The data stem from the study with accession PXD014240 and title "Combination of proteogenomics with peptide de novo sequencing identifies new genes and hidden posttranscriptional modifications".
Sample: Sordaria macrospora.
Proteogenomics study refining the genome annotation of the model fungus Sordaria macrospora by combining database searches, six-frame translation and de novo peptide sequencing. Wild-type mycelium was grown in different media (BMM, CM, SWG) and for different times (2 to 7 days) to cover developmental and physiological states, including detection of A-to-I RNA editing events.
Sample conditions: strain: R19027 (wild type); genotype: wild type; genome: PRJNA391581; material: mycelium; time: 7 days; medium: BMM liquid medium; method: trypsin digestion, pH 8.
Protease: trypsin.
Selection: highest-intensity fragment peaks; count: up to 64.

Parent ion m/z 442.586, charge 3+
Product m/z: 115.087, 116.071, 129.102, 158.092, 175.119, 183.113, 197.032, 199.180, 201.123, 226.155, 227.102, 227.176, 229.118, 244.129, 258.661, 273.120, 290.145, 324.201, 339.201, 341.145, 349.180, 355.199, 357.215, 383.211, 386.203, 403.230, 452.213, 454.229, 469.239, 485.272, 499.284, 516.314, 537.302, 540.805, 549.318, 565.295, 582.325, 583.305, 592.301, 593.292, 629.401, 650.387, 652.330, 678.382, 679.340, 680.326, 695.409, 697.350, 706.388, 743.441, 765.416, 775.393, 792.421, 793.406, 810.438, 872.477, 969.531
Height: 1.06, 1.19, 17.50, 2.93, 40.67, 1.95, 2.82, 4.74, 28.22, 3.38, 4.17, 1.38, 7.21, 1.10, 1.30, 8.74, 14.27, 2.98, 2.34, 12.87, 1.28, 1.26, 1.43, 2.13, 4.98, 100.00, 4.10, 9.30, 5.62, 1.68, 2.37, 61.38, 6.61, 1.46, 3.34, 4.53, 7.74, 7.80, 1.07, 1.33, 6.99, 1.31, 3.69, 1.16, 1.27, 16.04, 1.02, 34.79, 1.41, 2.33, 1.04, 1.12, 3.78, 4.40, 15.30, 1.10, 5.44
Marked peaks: 175.12 y1+ +R; 290.15 y2+ +D; 403.23 y3+ +L; 516.31 y4+ +L; 258.66 y4++; 629.40 y5+ +L; 743.44 y6+ +N; 872.48 y7+ +E; 969.53 y8+ +P; 485.27 y8++; 549.32 y9++ +K; 229.12 b2+ +DL; 357.22 b3+ +K; 583.31 b5+ +PE; 697.35 b6+ +N; 349.18 b6++; 810.44 b7+ +L; 158.09 y1-NH3+; 273.12 y2-NH3+; 386.20 y3-NH3+; 499.28 y4-NH3+; 540.81 y9-NH3++; 339.20 b3-H2O+; 565.30 b5-H2O+; 679.34 b6-H2O+; 680.33 b6-NH3+; 792.42 b7-H2O+; 793.41 b7-NH3+; 201.12 a2+; 199.18 internal-LL-CO; 226.16 internal-KP; 227.10 internal-PE; 227.18 internal-LL; 341.15 internal-PEN; 355.20 internal-KPE; 454.23 internal-PENL; 469.24 internal-KPEN
Ranking:
1) DLKPENLLLDR	0.99
Modifications: none
Monoisotopic mass: 1324.7351 Da
Explained intensity: 87%
Bond coverage: 9 of 10
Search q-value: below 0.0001
From protein: cAMP-dependent protein kinase (SMACR_07080, A0A8S8ZHK5)
Position in protein: 346-356
Taxon: Sordaria macrospora
Observed mass: 1324.736 Da
Order taken from the database: D1-L2